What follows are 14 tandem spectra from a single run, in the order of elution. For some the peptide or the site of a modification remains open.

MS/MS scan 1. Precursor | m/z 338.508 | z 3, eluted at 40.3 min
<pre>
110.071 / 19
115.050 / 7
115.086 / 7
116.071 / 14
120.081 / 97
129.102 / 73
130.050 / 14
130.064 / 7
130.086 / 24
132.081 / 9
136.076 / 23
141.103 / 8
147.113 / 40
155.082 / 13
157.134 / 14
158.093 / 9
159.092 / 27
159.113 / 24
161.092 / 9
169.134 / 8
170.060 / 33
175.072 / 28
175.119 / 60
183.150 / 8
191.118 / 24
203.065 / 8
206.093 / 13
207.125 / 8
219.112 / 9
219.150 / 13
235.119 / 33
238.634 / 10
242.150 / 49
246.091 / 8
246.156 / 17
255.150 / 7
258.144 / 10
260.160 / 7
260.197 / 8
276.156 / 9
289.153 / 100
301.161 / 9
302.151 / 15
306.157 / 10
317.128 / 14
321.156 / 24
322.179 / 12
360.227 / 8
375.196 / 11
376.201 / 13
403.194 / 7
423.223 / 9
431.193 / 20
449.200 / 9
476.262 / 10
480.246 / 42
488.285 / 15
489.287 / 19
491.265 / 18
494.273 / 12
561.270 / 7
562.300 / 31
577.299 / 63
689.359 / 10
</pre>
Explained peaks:
y1 147.113
y2 260.160
y4 494.273
b2 203.065
b4 449.200
y1-H2O 129.102
y1-NH3 130.086
y2-H2O 242.150
y4-H2O 476.262
b4-H2O 431.193
a2 175.072
int APH 306.157
imm. H 110.071
imm. F 120.081
Candidate peptides: {"DSVFAPHP[Oxidation]K": 0.50, "other": 0.50}

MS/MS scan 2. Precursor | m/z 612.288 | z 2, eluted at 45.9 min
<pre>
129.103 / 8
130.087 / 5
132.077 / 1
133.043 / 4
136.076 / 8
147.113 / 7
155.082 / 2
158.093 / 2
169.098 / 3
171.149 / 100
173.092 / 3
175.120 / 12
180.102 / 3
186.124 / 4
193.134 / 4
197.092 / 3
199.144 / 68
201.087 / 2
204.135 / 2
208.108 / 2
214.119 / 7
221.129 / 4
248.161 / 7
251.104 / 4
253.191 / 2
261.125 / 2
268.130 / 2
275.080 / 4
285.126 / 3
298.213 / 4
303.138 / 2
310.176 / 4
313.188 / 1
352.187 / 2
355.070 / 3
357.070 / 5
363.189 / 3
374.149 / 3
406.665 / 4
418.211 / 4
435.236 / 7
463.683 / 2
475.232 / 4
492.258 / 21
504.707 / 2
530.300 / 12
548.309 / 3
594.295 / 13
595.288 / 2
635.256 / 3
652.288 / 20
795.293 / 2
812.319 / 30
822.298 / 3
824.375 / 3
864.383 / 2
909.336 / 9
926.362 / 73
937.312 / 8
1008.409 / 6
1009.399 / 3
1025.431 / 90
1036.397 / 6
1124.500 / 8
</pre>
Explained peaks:
y1 175.120
y3 435.236
y4 492.258
y5 652.288
y6 812.319
y6++ 406.665
y7 926.362
y7++ 463.683
y8 1025.431
y9 1124.500
b2 199.144
b3 298.213
y1-NH3 158.093
y3-NH3 418.211
y4-NH3 475.232
y5-NH3 635.256
y6-NH3 795.293
y7-NH3 909.336
y8-NH3 1008.409
y8-NH3++ 504.707
a2 171.149
int GP 155.082
int VN-CO 186.124
int VN 214.119
int PY 261.125
int NC[Carbamidomethyl] 275.080
int VVN 313.188
int VNC[Carbamidomethyl] 374.149
imm. C(cam) 133.043
imm. Y 136.076
Candidate peptides: {"VVVNC[Carbamidomethyl]C[Carbamidomethyl]GPYR": 0.99}

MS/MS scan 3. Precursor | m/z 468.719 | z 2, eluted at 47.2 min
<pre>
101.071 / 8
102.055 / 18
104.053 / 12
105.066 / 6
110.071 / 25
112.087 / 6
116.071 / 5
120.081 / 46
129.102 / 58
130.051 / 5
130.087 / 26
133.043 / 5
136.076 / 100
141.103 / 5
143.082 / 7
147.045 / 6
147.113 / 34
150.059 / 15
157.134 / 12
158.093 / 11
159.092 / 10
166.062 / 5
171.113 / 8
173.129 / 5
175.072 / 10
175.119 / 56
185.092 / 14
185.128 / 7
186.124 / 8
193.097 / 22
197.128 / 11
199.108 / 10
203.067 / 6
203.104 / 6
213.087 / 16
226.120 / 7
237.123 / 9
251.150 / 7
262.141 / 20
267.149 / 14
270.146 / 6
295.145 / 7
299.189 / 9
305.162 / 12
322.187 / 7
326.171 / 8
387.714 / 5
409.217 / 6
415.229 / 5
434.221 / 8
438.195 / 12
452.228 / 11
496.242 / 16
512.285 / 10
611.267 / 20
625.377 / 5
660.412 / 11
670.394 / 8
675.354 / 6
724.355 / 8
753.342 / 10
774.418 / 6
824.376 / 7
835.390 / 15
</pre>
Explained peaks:
y1 147.113
y2 262.141
y4 496.242
y5 611.267
y6 724.355
y7 835.390
b2 213.087
b3 326.171
y1-H2O 129.102
y1-NH3 130.087
a2 185.092
imm. F 120.081
Candidate peptides: {"TE[Dehydrated]IDSFDK": 0.70, "T[Dehydrated]EIDSFDK": 0.20}
Positional isomers that this scan does not fully resolve.

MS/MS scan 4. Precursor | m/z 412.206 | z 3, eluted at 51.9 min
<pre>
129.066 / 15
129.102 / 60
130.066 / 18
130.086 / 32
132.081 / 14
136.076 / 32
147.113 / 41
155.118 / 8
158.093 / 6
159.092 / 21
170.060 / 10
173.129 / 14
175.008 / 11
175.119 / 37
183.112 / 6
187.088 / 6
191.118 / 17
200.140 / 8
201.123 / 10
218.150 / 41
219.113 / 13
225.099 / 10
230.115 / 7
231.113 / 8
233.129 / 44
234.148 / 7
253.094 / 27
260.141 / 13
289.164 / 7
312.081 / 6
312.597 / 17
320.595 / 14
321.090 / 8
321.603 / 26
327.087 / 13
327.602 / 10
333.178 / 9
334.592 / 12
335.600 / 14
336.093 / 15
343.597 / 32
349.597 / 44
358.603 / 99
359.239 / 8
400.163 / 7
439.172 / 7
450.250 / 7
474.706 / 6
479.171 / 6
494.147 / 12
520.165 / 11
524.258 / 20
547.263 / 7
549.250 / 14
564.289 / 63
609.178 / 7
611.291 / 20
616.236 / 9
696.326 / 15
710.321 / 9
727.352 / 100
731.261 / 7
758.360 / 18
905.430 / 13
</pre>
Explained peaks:
y1 175.119
y4 524.258
y5 611.291
y6 758.360
y7 905.430
b2 201.123
y1-NH3 158.093
b2-H2O 183.112
a2 173.129
Candidate peptides: {"VTQFFSPHDR at M+1": 0.90}

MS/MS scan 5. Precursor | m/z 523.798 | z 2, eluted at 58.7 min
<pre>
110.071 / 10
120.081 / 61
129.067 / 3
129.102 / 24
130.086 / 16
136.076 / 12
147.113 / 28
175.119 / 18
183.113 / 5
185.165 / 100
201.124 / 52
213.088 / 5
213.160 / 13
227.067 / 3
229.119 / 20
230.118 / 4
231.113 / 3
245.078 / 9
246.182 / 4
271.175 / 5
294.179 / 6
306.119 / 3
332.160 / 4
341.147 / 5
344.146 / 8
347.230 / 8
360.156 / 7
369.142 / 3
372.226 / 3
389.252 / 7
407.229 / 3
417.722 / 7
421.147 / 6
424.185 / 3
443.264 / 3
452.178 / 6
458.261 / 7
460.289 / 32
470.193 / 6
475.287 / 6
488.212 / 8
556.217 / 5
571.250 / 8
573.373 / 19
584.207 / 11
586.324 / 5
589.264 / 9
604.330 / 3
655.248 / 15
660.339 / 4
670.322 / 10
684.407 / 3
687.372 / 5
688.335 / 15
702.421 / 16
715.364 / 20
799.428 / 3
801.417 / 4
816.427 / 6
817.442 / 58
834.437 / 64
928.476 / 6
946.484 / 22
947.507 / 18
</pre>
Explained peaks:
y1 147.113
y2 246.182
y3 347.230
y4 475.287
y5 604.330
y6 687.372
y7 834.437
y7++ 417.722
b2 213.160
b4 443.264
b7 801.417
y1-H2O 129.102
y1-NH3 130.086
y4-NH3 458.261
y5-H2O 586.324
y7-H2O 816.427
a2 185.165
int TV-H2O 183.113
int TV 201.124
int T[Dehydrated]E 213.088
int FT[Dehydrated] 231.113
int T[Dehydrated]EQ 341.147
int FT[Dehydrated]E 360.156
int FT[Dehydrated]EQ 488.212
imm. F 120.081
Candidate peptides: {"VIFT[Dehydrated]EQTVK": 0.75, "VIFTE[Dehydrated]QTVK": 0.10}
Positional isomers that this scan does not fully resolve.

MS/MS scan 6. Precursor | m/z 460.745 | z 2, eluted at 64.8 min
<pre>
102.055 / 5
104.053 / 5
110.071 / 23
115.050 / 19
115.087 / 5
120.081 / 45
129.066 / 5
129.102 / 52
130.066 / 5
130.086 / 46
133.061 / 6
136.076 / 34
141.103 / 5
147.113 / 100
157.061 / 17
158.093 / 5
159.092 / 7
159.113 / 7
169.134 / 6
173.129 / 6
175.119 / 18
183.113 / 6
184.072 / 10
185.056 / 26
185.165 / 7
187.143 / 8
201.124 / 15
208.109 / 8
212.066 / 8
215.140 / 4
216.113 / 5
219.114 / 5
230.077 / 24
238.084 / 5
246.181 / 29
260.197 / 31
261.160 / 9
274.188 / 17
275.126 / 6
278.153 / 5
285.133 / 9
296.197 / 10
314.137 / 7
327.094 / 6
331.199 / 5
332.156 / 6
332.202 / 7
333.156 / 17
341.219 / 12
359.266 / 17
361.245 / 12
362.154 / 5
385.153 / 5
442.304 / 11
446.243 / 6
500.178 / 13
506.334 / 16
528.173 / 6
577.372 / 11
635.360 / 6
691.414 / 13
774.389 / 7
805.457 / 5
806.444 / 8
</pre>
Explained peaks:
y1 147.113
y2 246.181
y3 359.266
y4 506.334
y5 577.372
y6 691.414
y7 806.444
b2 230.077
y1-H2O 129.102
y1-NH3 130.086
b2-H2O 212.066
b3-NH3 327.094
int NAF 333.156
int NAFL 446.243
imm. F 120.081
Candidate peptides: {"NN[Deamidated]NAFLVK": 0.65, "N[Deamidated]NNAFLVK": 0.30}
Positional isomers that this scan does not fully resolve.

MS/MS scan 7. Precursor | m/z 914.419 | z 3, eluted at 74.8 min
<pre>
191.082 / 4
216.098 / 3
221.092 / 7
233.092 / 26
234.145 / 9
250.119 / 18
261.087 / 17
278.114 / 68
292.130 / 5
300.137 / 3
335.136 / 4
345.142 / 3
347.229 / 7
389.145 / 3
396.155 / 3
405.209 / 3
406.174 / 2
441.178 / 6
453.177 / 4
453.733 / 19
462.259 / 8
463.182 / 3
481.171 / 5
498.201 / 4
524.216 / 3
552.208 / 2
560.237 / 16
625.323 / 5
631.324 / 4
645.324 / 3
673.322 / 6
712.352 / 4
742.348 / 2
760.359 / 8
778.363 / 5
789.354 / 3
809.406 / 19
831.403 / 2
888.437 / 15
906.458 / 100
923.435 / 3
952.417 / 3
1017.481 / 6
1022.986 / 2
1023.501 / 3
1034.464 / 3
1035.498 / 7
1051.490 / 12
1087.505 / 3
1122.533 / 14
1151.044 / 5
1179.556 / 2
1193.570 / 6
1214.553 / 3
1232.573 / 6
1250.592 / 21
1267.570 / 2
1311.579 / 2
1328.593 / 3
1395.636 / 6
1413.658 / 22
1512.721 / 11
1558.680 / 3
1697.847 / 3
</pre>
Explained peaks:
y2 234.145
y3 347.229
y4 462.259
y5 625.323
y6 712.352
y7 809.406
y7++ 405.209
y8 906.458
y8++ 453.733
y9 1035.498
y10 1122.533
y11 1193.570
y12 1250.592
y13 1413.658
y14 1512.721
y15 1697.847
y21++ 1151.044
y22++ 1232.573
b2 278.114
b3 441.178
b4 498.201
b11 1328.593
y9-H2O 1017.481
y13-H2O 1395.636
b2-NH3 261.087
b4-NH3 481.171
b5-NH3 552.208
b11-NH3 1311.579
a2 250.119
int TN 216.098
int YG 221.092
int YGA 292.130
int NYG 335.136
int ETN 345.142
int NYGA 406.174
int PSYD 463.182
int PPSYD 560.237
int PPSYDL 673.322
Candidate peptides: {"YNYGAETNMK[Carbamidomethyl]VYGASEPPSYDLSK": 0.85, "other": 0.15}

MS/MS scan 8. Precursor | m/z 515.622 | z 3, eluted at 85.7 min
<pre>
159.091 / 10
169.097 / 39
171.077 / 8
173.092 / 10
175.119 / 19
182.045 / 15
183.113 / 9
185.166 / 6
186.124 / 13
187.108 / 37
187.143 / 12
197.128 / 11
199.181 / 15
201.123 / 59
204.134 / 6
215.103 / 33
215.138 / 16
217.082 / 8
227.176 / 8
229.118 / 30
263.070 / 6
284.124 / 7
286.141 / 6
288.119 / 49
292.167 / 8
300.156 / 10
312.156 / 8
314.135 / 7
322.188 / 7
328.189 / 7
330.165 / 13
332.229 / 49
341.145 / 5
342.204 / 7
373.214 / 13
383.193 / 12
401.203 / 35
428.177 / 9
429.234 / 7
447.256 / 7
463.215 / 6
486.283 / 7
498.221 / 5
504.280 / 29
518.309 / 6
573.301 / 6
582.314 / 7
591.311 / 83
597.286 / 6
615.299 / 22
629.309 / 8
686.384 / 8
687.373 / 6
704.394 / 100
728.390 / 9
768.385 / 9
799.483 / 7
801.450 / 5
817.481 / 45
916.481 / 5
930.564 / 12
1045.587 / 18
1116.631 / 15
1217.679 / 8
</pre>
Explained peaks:
y1 204.134
y2 332.229
y3 447.256
y4 504.280
y5 591.311
y6 704.394
y7 817.481
y8 930.564
y9 1045.587
y10 1116.631
y11 1217.679
b2 215.103
b3 328.189
b4 429.234
b6 615.299
b7 728.390
y1-H2O 186.124
y5-H2O 573.301
y6-H2O 686.384
y6-NH3 687.373
b6-H2O 597.286
a2 187.108
int TA 173.092
int LS-H2O 183.113
int IT-CO 187.143
int IT-H2O 197.128
int II-CO 199.181
int LS 201.123
int IT 215.138
int II 227.176
int DI 229.118
int TAD 288.119
int ADI 300.156
int DIT-H2O 312.156
int DIT 330.165
int DII 342.204
int DITA 401.203
Candidate peptides: {"VDITADIILSGDKK[Carbamidomethyl]": 0.65, "VDITADIILSGDK[Carbamidomethyl]K": 0.10, "other": 0.25}
Positional isomers that this scan does not fully resolve.

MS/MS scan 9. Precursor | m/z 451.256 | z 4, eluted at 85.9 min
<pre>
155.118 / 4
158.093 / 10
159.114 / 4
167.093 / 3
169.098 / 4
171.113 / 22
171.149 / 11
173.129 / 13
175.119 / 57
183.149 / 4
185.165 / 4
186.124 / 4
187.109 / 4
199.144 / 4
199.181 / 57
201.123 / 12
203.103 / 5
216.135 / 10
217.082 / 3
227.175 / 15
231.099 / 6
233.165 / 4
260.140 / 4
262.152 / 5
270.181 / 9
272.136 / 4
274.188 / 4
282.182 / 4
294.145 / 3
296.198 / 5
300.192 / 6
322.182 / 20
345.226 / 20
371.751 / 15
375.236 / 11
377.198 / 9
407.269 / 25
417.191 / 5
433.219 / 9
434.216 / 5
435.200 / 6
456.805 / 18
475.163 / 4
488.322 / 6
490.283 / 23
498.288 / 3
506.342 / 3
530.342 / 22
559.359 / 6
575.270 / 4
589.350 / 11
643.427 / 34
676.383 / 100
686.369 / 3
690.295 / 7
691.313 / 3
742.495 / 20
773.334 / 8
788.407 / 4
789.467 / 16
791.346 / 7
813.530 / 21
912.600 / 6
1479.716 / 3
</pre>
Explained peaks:
y1 175.119
y3 345.226
y4 530.342
y5 643.427
y6 742.495
y6++ 371.751
y7 813.530
y7++ 407.269
y8 912.600
y8++ 456.805
y9++ 506.342
b2 216.135
b5 575.270
b6 690.295
b7 791.346
y1-NH3 158.093
b7-H2O 773.334
int VVA 270.181
int TVV-H2O 282.182
int TVV 300.192
Candidate peptides: {"SKTEEDTVVAVLK[Carbamidomethyl]GIR": 0.75, "other": 0.25}

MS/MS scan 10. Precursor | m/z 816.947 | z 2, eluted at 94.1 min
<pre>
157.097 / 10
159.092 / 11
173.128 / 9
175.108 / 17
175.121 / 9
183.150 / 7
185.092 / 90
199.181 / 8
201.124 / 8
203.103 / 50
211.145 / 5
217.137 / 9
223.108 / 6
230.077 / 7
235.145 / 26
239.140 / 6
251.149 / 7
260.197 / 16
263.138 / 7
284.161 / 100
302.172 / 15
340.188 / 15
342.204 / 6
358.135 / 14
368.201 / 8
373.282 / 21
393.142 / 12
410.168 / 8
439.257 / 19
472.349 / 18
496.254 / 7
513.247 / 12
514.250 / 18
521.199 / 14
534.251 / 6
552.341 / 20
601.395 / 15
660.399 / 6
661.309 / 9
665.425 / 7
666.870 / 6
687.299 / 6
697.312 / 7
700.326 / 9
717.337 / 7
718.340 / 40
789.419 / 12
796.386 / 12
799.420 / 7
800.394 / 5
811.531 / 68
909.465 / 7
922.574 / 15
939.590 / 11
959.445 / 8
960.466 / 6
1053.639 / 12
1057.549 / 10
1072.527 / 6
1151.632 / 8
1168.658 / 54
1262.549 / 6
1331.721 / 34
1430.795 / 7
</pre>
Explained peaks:
y2 260.197
y3 373.282
y4 472.349
y5 601.395
y7 811.531
y8 939.590
y9 1053.639
y10 1168.658
y11 1331.721
y12 1430.795
b2 203.103
b3 302.172
y8-NH3 922.574
y10-NH3 1151.632
b2-H2O 185.092
b3-H2O 284.161
a2 175.108
int TV-CO 173.128
int PI-CO 183.150
int TV 201.124
int PI 211.145
int N[Deamidated]N 230.077
int VY-CO 235.145
int VY 263.138
int PIE 340.188
int IEV 342.204
int N[Deamidated]NQ 358.135
int YN[Deamidated]N 393.142
int PIEV 439.257
int YN[Deamidated]NQ 521.199
int PIEVL 552.341
int PIEVLI 665.425
Candidate peptides: {"TTVYN[Deamidated]NQPIEVLIK": 0.90, "TTVYNN[Deamidated]QPIEVLIK": 0.10}
Positional isomers that this scan does not fully resolve.

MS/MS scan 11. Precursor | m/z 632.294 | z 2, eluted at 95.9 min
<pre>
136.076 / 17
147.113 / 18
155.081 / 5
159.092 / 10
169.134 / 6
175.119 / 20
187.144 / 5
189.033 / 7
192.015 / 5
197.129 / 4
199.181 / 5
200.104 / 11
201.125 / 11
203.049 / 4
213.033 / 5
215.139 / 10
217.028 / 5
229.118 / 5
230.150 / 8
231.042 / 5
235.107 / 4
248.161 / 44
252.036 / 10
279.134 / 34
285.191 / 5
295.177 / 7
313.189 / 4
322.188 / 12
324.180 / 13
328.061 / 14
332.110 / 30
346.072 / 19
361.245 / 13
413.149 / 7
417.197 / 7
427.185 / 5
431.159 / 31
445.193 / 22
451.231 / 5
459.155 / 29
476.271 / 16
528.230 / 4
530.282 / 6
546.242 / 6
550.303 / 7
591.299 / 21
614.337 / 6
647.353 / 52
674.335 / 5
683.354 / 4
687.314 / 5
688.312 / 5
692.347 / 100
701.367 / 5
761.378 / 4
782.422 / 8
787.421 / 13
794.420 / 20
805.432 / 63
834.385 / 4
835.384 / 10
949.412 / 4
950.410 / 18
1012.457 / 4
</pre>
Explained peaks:
y1 147.113
y2 248.161
y3 361.245
y4 476.271
y5 591.299
y6 692.347
y7 805.432
b2 231.042
b3 346.072
b4 459.155
y2-H2O 230.150
y6-H2O 674.335
y7-H2O 787.421
b2-H2O 213.033
b3-H2O 328.061
a2 203.049
a4 431.159
int LT-CO 187.144
int LT-H2O 197.129
int DL-CO 201.125
int LT 215.139
int DL 229.118
int TDD 332.110
int LTDD 445.193
Candidate peptides: {"C[Pyro-carbamidomethyl]SDLLTDDITK": 0.75, "other": 0.25}

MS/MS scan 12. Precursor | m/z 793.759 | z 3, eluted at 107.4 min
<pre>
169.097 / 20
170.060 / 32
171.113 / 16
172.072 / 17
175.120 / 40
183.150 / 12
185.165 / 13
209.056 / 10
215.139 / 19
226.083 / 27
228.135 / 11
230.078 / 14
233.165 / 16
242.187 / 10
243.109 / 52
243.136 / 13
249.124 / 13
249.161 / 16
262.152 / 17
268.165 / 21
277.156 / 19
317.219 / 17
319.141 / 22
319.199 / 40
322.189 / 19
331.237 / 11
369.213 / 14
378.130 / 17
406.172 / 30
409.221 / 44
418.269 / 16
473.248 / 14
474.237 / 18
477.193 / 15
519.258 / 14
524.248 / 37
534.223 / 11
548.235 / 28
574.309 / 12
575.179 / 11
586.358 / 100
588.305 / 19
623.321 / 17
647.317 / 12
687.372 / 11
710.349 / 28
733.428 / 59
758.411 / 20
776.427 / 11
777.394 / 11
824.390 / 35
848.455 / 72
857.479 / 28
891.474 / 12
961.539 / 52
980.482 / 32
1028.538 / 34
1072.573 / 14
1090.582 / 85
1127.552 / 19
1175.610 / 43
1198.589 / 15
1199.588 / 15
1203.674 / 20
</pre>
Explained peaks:
y3 319.199
y4 418.269
y6 586.358
y7 733.428
y8 848.455
y9 961.539
y10 1090.582
y11 1203.674
b2 242.187
b6 687.372
b7 758.411
b8 857.479
b10 1028.538
b11 1175.610
b11++ 588.305
y10-H2O 1072.573
int AVG 228.135
int PAV 268.165
int GNF 319.141
int PAVT 369.213
Candidate peptides: {"LKDTTQAVGNFIELDFPAVTAK at M+1": 0.99}

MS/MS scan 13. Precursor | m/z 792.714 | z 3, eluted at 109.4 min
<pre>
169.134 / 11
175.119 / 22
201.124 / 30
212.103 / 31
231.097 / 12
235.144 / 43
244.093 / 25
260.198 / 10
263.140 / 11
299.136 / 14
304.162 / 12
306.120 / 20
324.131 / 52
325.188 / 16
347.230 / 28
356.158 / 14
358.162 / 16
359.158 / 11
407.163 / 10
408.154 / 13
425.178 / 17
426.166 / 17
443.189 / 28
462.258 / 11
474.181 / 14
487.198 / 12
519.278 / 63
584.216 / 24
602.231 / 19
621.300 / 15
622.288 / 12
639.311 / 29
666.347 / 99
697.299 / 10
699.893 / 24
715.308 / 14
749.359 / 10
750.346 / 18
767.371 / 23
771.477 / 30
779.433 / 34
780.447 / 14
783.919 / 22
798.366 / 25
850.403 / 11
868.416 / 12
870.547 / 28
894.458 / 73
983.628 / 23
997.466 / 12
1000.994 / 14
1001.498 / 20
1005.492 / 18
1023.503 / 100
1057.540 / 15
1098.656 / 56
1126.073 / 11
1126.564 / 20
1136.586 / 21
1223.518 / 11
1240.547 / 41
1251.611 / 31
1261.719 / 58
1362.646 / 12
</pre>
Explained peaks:
y2 260.198
y3 347.230
y4 462.258
y5 519.278
y6 666.347
y7 779.433
y8 894.458
y9 1023.503
y10 1136.586
y11 1251.611
b4 356.158
b5 443.189
b7 639.311
b8 767.371
b9 868.416
b10 997.466
b12 1240.547
y9-H2O 1005.492
y12-NH3 1362.646
b5-H2O 425.178
b5-NH3 426.166
b7-H2O 621.300
b7-NH3 622.288
b8-H2O 749.359
b8-NH3 750.346
b9-H2O 850.403
b12-NH3 1223.518
int SL 201.124
int PN 212.103
int TE 231.097
int QD 244.093
int PNS 299.136
int PVQ 325.188
int DIE 358.162
int QTE 359.158
int TEQD 474.181
Candidate peptides: {"SGPNSPVQTEQDIEDIFGDSLK": 0.99}

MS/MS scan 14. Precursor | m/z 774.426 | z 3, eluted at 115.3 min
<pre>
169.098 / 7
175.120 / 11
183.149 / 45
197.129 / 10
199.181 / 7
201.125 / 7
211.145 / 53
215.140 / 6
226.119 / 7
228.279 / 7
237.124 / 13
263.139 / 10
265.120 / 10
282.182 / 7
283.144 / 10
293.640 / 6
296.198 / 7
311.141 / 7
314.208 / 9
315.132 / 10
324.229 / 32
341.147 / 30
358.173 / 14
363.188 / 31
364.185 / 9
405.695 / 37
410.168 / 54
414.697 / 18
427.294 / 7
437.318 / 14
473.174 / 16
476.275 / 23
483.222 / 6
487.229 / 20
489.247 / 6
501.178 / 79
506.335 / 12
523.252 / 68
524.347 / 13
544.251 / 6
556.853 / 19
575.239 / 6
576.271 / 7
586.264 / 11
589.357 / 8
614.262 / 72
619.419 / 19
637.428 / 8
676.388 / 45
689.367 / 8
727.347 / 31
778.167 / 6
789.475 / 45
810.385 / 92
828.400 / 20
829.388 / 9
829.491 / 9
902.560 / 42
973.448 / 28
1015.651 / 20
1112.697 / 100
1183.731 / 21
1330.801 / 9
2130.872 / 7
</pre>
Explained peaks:
y3 363.188
y4 476.275
y5 589.357
y6 676.388
y7 789.475
y8 902.560
y9 1015.651
y10 1112.697
y10++ 556.853
y11 1183.731
y12 1330.801
b3 226.119
b4 341.147
b5 501.178
b6 614.262
b7 727.347
b8 828.400
b8-H2O 810.385
b9-H2O 973.448
a6 586.264
int AP 169.098
int PL-CO 183.149
int IT-H2O 197.129
int LS 201.125
int PL 211.145
int IT 215.140
int TY-CO 237.124
int TY 265.120
int APL 282.182
int YF-CO 283.144
int ILS-H2O 296.198
int YF 311.141
int ILS 314.208
int PLI 324.229
int LILS 427.294
int TYFA 483.222
int PLILS 524.347
int PLILSI 637.428
Candidate peptides: {"[Delta:H(2)C(2)]-AGADC[Carbamidomethyl]IITYFAPLILSIISEK": 0.85, "other": 0.15}

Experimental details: The sample was obtained from Bombyx mori. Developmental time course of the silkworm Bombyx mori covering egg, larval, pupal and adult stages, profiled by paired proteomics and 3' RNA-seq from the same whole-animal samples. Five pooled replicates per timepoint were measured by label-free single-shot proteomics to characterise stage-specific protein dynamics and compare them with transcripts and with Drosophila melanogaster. Recorded for this sample: material: whole animal; time: egg, freshly laid (white); stage: egg. Protease: trypsin. MS instrument: Orbitrap Exploris 480 | fragmentation: HCD.